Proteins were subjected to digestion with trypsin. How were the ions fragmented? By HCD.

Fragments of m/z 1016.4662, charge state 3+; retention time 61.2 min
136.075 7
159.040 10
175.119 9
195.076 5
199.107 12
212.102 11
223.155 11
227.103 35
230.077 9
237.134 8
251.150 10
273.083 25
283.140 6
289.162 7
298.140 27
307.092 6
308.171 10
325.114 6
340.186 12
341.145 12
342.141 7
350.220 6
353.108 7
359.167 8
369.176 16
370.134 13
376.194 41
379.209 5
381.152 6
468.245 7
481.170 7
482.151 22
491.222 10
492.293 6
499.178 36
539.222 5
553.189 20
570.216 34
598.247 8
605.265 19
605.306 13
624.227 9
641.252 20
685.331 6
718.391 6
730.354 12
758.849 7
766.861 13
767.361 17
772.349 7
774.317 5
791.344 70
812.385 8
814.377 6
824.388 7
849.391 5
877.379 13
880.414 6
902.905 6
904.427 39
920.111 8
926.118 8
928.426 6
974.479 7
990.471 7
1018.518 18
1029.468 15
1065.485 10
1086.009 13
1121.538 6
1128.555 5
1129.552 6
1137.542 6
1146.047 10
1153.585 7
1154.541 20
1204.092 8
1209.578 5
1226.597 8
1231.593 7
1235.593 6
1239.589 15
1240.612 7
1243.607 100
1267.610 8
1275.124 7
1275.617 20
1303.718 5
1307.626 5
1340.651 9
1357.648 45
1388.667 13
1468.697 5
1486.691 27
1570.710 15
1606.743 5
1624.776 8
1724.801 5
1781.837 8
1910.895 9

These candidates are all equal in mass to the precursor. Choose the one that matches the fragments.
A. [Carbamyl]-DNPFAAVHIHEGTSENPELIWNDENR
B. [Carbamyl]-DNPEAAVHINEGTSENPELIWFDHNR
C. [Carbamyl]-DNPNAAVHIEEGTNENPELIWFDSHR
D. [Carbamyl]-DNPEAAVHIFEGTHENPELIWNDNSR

It's D: [Carbamyl]-DNPEAAVHIFEGTHENPELIWNDNSR. The counts of b and y ions that match are 5 for A, 16 for B, 4 for C and 27 for D.

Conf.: 99%
Fragment annotation:
b1 159.040
y1 175.119
PE-CO internal 199.107
NP internal 212.102
HI-CO internal 223.155
PE internal 227.103
ND internal 230.077
VH internal 237.134
HI internal 251.150
b2 273.083
PEA internal 298.140
AVH internal 308.171
PEL internal 340.186
NPE internal 341.145
a3 342.141
VHI internal 350.220
b3-NH3 353.108
y3-NH3 359.167
PEAA internal 369.176
b3 370.134
y3 376.194
AAVH internal 379.209
HEN internal 381.152
PEAAV internal 468.245
b4-H2O 481.170
b4-NH3 482.151
y4 491.222
b4 499.178
b5-NH3 553.189
b5 570.216
y5 605.265
PEAAVH internal 605.306
b6-NH3 624.227
b6 641.252
b14-H2O²⁺ 772.349
y6-NH3 774.317
y6 791.344
y13²⁺ 812.385
b8 877.379
b16²⁺ 902.905
y7 904.427
b9 990.471
y17²⁺ 1029.468
y18²⁺ 1086.009
b10 1137.542
y19²⁺ 1154.541
y21²⁺ 1239.589
y10 1243.607
y22²⁺ 1275.124
y22²⁺+i 1275.617
y11 1357.648
y12 1486.691
y14 1724.801
y15 1781.837